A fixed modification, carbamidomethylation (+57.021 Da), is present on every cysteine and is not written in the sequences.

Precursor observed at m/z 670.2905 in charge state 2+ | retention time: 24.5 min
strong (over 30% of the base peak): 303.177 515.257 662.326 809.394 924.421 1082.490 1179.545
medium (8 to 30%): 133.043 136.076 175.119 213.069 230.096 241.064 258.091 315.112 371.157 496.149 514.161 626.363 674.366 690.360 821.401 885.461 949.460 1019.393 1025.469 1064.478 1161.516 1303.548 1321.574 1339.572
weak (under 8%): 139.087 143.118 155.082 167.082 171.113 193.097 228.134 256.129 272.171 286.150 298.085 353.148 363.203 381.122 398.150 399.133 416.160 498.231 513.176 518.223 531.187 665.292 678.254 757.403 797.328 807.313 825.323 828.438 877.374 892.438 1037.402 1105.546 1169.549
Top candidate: unidentified
Measured neutral mass: 1338.566 Da

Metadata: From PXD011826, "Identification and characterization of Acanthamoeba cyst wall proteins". Source organism: Acanthamoeba castellanii str. Neff. Cysts bead-beaten, cyst walls purified on Percoll gradient and membrane filtration, reduced, alkylated, trypsin or chymotrypsin digestion; C18 nanoUPLC, 2-40% ACN gradient 40 or 90 min, Q Exactive or Q Exactive HF, data-dependent. The peptides come from proteins digested with trypsin.